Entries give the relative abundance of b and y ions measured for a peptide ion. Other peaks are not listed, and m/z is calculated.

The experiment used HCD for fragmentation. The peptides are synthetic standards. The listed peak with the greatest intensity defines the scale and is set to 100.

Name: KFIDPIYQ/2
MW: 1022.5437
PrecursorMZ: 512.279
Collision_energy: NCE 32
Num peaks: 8
147.076 100 y(1)
310.140 54 y(2)
389.255 11 b(3)
439.245 4 b(7)++
504.282 38 b(4)
601.334 12 b(5)
714.419 52 b(6)
877.482 17 b(7)

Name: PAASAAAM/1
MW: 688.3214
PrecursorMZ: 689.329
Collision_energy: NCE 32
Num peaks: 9
150.058 6 y(1)
169.097 64 b(2)
221.095 10 y(2)
240.134 100 b(3)
292.133 6 y(3)
327.166 69 b(4)
398.203 77 b(5)
469.241 90 b(6)
540.278 29 b(7)

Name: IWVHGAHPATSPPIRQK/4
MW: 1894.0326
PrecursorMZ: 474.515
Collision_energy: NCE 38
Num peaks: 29
147.113 11 y(1)
275.171 4 y(2)
300.171 33 b(2)
321.208 15 y(5)++
365.549 6 y(10)+++
369.735 56 y(6)++
399.239 2 b(3)
401.211 5 b(7)++
413.251 7 y(7)++
431.272 12 y(3)
463.775 4 y(8)++
485.256 2 b(9)++
499.293 4 y(9)++
499.608 3 y(14)+++
536.298 1 b(4)
544.357 16 y(4)
547.819 5 y(10)++
616.349 4 y(11)++
641.409 100 y(5)
664.357 6 b(6)
680.378 4 y(13)++
738.462 87 y(6)
748.908 6 y(14)++
798.442 12 y(15)++
801.415 6 b(7)
825.494 29 y(7)
926.542 43 y(8)
997.579 12 y(9)
1094.632 31 y(10)

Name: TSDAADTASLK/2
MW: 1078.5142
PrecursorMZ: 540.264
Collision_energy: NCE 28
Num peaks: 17
147.113 3 y(1)
189.087 47 b(2)
260.197 2 y(2)
304.114 26 b(3)
347.229 6 y(3)
375.151 11 b(4)
388.711 1 y(8)++
418.266 4 y(4)
446.188 4 b(5)
489.741 5 y(10)++
519.314 13 y(5)
561.215 1 b(6)
634.341 31 y(6)
705.378 51 y(7)
776.415 42 y(8)
891.442 100 y(9)
978.474 18 y(10)

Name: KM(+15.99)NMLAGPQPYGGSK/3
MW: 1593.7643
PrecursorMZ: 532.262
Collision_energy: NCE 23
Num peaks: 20
304.656 17 y(6)++
317.656 4 b(5)++
348.188 3 y(4)
353.175 6 b(6)++
381.685 6 b(7)++
417.211 26 y(8)++
430.212 5 b(8)++
445.722 16 y(9)++
494.241 5 b(9)++
511.251 3 y(5)
521.221 9 b(4)
608.304 100 y(6)
634.305 13 b(5)
705.342 31 b(6)
736.362 4 y(7)
762.364 42 b(7)
833.415 5 y(8)
890.437 13 y(9)
961.474 1 y(10)
987.475 7 b(9)

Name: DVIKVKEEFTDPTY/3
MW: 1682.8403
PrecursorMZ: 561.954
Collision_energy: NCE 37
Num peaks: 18
182.081 100 y(1)
215.103 39 b(2)
283.129 7 y(2)
328.187 10 b(3)
380.182 3 y(3)
456.282 3 b(4)
471.269 3 b(8)++
544.803 4 b(9)++
555.350 12 b(5)
595.327 5 b(10)++
652.840 25 b(11)++
683.445 1 b(6)
701.367 2 b(12)++
812.488 3 b(7)
941.530 4 b(8)
1088.599 2 b(9)
1189.646 1 b(10)
1304.673 2 b(11)

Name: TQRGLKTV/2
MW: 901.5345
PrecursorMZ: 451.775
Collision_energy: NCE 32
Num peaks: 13
118.086 11 y(1)
219.134 46 y(2)
230.114 6 b(2)
342.711 15 b(6)++
347.229 4 y(3)
386.215 10 b(3)
393.235 82 b(7)++
401.251 1 y(7)++
556.320 44 b(5)
673.436 5 y(6)
684.415 100 b(6)
785.463 3 b(7)
801.494 2 y(7)

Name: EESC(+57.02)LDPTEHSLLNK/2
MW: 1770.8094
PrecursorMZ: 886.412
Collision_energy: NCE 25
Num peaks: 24
147.113 4 y(1)
259.092 7 b(2)
261.156 24 y(2)
374.240 13 y(3)
487.324 3 y(4)
506.155 10 b(4)
519.783 8 y(9)++
574.356 8 y(5)
619.239 8 b(5)
711.415 10 y(6)
713.853 14 y(12)++
734.266 28 b(6)
756.338 3 b(13)++
757.369 50 y(13)++
821.891 8 y(14)++
840.457 7 y(7)
1038.558 100 y(9)
1153.585 41 y(10)
1198.468 3 b(10)
1266.669 17 y(11)
1398.584 9 b(12)
1511.668 17 b(13)
1513.732 3 y(13)
1625.711 3 b(14)

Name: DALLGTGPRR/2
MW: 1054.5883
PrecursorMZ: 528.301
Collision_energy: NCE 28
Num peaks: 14
175.119 9 y(1)
187.071 6 b(2)
300.155 17 b(3)
322.185 3 y(6)++
378.727 6 y(7)++
413.239 2 b(4)
428.273 1 y(3)
435.269 8 y(8)++
470.788 100 y(9)++
485.294 3 y(4)
586.342 2 y(5)
643.363 9 y(6)
756.448 5 y(7)
881.484 6 b(9)

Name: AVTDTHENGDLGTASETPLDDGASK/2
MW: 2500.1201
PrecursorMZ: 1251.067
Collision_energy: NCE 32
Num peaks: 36
147.113 6 y(1)
171.113 6 b(2)
234.145 24 y(2)
305.182 6 y(3)
362.203 48 y(4)
477.230 39 y(5)
488.235 4 b(5)
592.257 25 y(6)
625.294 24 b(6)
656.294 6 b(13)++
705.341 4 y(7)
754.337 31 b(7)
802.394 100 y(8)
868.380 20 b(8)
903.442 31 y(9)
925.401 7 b(9)
1007.453 14 y(20)++
1032.484 7 y(10)
1040.428 32 b(10)
1057.977 7 y(21)++
1119.516 20 y(11)
1153.512 18 b(11)
1166.015 6 y(23)++
1190.554 10 y(12)
1210.533 11 b(12)
1291.601 6 y(13)
1311.581 6 b(13)
1348.623 17 y(14)
1382.618 8 b(14)
1461.707 11 y(15)
1469.650 6 b(15)
1598.693 8 b(16)
1633.755 7 y(17)
1699.741 11 b(17)
1747.798 8 y(18)
1876.841 8 y(19)

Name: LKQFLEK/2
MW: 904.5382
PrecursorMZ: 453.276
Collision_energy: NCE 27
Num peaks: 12
147.113 19 y(1)
242.186 23 b(2)
276.155 8 y(2)
370.245 9 b(3)
389.239 10 y(3)
396.734 45 y(6)++
517.313 4 b(4)
536.308 23 y(4)
630.397 4 b(5)
664.366 100 y(5)
759.440 7 b(6)
792.461 32 y(6)

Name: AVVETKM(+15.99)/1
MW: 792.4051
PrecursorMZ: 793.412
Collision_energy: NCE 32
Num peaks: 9
166.053 11 y(1)
171.113 46 b(2)
270.181 51 b(3)
294.148 82 y(2)
395.196 100 y(3)
399.224 38 b(4)
500.271 38 b(5)
524.238 30 y(4)
623.307 27 y(5)

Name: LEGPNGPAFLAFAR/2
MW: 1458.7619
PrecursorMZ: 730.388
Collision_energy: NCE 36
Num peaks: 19
175.119 19 y(1)
243.134 14 b(2)
246.156 13 y(2)
300.155 7 b(3)
393.224 20 y(3)
446.756 8 y(8)++
464.262 42 y(4)
568.273 2 b(6)
577.346 47 y(5)
580.814 7 y(11)++
609.325 3 y(12)++
724.414 46 y(6)
795.451 22 y(7)
892.504 100 y(8)
949.525 90 y(9)
1063.568 38 y(10)
1160.621 10 y(11)
1217.643 24 y(12)
1346.685 3 y(13)